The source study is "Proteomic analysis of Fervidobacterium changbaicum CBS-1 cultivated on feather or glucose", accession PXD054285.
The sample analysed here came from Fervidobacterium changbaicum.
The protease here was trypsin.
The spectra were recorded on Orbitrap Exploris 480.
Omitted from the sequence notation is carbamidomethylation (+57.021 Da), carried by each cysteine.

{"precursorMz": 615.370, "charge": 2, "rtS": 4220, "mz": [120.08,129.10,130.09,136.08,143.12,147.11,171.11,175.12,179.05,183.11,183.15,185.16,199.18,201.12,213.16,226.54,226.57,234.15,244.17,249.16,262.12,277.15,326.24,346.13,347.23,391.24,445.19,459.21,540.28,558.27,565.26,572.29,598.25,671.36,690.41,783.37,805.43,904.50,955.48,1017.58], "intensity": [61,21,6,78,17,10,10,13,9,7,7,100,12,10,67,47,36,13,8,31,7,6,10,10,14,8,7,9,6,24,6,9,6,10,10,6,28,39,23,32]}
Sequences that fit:
#1 IVIVDTEIISK (99%)
Bonds covered: 7 of 10; Source protein: Glycerol dehydrogenase (gldA, A0ABX5QSK1); Position in protein: 149-159; Observed mass: 1228.725 Da; Residues whose order the peaks leave open: I1-V2, T6-I8
Matched peaks: 185.16: a2 | 213.16: b2 | 904.50: y8 | 1017.58: y9 | 805.43: y7 | 129.10: y1-18 | 347.23: y3 | 234.15: y2 | 690.41: y6 | 326.24: b3 | 346.13: internal DTE | 147.11: y1 | 459.21: internal DTEI | 445.19: internal VDTE | 130.09: y1-17